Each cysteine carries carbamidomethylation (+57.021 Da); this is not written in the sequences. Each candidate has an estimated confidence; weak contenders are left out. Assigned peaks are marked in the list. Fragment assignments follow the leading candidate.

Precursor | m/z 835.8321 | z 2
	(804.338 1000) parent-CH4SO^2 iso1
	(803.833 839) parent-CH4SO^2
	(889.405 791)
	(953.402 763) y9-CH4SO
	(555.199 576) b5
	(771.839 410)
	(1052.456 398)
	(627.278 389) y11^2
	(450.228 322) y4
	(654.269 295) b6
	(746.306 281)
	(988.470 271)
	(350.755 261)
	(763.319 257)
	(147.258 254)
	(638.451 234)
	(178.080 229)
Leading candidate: DMGNHVSM[+15.9949]M[+15.9949]ADSTSR (prob. 0.90)
Error: +0.1 ppm | Share of listed intensity explained: 55% | Backbone bonds with an ion: 4 of 14 | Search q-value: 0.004 | Measured neutral mass: 1669.650 Da | Stretches of unproven order: D1-N4, S7-D11, S12-R15

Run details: Digestion enzyme: trypsin. Instrument: Q Exactive HF.